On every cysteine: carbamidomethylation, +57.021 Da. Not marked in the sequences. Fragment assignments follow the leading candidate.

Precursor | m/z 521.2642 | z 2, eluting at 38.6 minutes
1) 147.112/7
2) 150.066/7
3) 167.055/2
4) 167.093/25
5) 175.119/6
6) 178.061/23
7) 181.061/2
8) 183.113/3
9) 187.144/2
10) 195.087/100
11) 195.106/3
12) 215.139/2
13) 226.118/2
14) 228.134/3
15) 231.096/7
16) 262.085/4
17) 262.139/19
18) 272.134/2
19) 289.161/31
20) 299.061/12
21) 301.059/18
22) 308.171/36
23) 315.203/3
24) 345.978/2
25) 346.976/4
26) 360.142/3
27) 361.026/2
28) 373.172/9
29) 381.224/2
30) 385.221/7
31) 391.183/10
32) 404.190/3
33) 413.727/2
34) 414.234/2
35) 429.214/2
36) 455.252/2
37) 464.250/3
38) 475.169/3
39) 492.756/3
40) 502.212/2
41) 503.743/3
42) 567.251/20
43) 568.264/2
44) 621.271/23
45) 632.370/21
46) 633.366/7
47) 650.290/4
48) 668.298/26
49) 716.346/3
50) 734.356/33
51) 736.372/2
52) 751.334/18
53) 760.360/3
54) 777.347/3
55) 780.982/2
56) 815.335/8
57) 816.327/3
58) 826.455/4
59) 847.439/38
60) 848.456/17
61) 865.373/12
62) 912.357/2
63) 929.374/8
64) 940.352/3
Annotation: b2 195.087 | y7 847.439 | b3 308.171 | y6 734.356 | a2 167.093 | y5 621.271 | y2 262.139 | y3 391.183 | y3-H2O 373.172 | y1 147.112 | internal TE 231.096 | internal TEE 360.142 | internal TEED 475.169 | y6-H2O 716.346 | y8++ 492.756 | y4-H2O 502.212 | internal LT 215.139 | internal LT-CO 187.144
Sequences that fit:
1) GHILTEEDK: secure, 99%
Modifications: none
Precursor error: +0.0 ppm
Share of listed intensity explained: 50%
Backbone bonds with an ion: 7 of 8
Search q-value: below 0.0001
Protein match: Coproporphyrinogen-III oxidase (B9G79_02220, A0A1Z3N4Q5)
Location: 360-368
Observed mass: 1040.514 Da
Order not fixed by the main ion series: T5-E6

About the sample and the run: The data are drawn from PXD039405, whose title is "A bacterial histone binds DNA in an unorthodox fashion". The sample: organism: Bdellovibrio bacteriovorus; material: cells; extract: whole cell extract; method: Q Exactive, HCD, 120 min gradient. Cleavage enzyme: trypsin. For these spectra the fragmentation method was HCD.